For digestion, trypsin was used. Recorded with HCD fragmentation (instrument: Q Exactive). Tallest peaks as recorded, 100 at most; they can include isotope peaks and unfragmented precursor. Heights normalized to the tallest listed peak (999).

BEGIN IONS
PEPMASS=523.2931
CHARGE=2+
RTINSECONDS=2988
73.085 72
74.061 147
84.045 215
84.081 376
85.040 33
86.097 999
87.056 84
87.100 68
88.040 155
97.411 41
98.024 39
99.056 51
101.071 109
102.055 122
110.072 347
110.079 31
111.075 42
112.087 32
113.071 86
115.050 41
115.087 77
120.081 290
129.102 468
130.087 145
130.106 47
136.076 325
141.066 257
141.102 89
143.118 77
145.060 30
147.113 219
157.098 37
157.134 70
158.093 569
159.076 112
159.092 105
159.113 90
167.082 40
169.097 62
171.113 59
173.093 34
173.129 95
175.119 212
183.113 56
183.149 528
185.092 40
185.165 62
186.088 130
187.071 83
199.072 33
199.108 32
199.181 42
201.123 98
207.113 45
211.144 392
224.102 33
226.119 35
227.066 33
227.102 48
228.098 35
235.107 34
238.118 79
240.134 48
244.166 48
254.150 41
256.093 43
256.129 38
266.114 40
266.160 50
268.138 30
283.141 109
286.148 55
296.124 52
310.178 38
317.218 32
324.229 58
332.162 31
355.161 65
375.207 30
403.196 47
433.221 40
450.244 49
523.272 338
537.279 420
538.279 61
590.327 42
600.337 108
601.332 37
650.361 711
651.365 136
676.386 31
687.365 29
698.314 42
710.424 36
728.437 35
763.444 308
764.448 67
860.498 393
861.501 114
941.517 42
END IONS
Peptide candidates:
1) NAPLISFQR, probability 99%
PTMs: none
Theoretical neutral mass: 1044.5716 Da
Intensity explained: 43%
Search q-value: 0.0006
Precursor neutral mass: 1044.572 Da
Order not fixed by the main ion series: N1-A2, F7-Q8
Peaks accounted for: 86.097 -> L/I immonium; 650.361 -> y5; 158.093 -> a2; 537.279 -> y4; 860.498 -> y7; 763.444 -> y6; 120.081 -> F immonium; 84.045 -> Q-NH3 immonium; 175.119 -> y1; 651.365 -> y5 isotope; 186.088 -> b2; 861.501 -> y7 isotope; 283.141 -> b3; 101.071 -> Q immonium; 87.056 -> a1; 87.100 -> L/I immonium isotope; 764.448 -> y6 isotope; 538.279 -> y4 isotope; 324.229 -> internal-PLI; 286.148 -> y2-NH3; 450.244 -> y3; 433.221 -> y3-NH3; 266.114 -> b3-NH3; 112.087 -> R-NH3 immonium